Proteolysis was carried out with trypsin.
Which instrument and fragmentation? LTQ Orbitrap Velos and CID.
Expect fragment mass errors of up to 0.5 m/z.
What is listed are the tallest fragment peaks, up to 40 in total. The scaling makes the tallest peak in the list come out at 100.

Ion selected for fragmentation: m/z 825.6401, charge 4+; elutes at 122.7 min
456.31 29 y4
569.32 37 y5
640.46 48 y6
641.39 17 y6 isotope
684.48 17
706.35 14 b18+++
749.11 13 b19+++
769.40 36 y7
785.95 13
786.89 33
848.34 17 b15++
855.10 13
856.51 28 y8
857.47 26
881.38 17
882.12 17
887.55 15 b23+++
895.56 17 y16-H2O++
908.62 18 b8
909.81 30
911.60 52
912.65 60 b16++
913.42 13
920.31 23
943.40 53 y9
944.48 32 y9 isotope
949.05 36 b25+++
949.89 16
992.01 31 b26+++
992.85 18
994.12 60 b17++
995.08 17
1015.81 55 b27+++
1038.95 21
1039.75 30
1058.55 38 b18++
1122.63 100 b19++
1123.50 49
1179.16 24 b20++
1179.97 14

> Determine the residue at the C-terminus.
The residue is arginine (R).

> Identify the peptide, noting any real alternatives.
AK(+8.01)VDEFPLC(+57.02)GHMVSDEYEQLSSEALEAAR(+10.01) [confident, 99%]

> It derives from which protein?
Large ribosomal subunit protein uL16 (RPL10, P27635), residues 41 to 69.

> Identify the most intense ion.
m/z 1122.63 represents b19++, namely the first 19 residues (AKVDEFPLCGHMVSDEYEQ), charge 2+.